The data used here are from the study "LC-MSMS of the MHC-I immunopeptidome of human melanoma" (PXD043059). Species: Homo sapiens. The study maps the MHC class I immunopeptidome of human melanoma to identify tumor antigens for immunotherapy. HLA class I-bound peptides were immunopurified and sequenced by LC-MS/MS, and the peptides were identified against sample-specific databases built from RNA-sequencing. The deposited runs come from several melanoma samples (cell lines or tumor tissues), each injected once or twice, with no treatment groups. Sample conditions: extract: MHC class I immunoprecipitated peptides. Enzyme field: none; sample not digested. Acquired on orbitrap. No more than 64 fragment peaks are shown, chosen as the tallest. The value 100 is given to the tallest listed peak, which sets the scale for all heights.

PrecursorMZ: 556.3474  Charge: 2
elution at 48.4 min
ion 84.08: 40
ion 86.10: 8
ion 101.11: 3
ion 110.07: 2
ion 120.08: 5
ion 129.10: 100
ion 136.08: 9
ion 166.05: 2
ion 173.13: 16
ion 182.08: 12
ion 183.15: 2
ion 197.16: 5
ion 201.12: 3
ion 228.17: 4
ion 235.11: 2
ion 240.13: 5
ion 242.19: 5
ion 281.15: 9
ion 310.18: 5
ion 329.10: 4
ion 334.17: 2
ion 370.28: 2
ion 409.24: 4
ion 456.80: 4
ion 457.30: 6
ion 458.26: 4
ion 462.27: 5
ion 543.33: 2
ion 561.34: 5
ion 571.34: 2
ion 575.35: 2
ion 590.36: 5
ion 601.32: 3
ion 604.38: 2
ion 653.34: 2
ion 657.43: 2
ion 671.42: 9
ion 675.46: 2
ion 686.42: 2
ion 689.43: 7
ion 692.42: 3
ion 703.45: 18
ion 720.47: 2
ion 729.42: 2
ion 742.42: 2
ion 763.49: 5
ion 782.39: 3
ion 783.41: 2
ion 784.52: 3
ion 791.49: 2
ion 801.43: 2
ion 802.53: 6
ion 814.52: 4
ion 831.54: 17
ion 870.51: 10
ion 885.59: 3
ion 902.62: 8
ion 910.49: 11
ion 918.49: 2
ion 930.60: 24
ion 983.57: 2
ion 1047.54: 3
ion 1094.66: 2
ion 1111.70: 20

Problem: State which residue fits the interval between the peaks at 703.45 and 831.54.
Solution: The difference is 128.09, which corresponds to lysine (K), residue mass 128.09.

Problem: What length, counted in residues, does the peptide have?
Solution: Number of residues: 9.

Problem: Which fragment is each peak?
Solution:
y1	182.08
y2	281.15
y3	409.24
y6	742.42
y7	870.51
b2	242.19
b3	370.28
b5	604.38
b6	703.45
b7	831.54
b8	930.60
b6-17	686.42
b7-17	814.52
b8-18^2	456.80
b8-17^2	457.30
a1	101.11
a6	675.46
a8	902.62
internal SFV	334.17
internal KSFV	462.27
immonium K-17	84.08
immonium L/I	86.10
immonium F	120.08
immonium Y	136.08

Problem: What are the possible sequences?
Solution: KIKSFVKVY (prob. 99%)

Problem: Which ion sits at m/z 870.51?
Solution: Ion: y7. m/z: 870.51. Corresponds to the last 7 residues (KSFVKVY), charge 1+.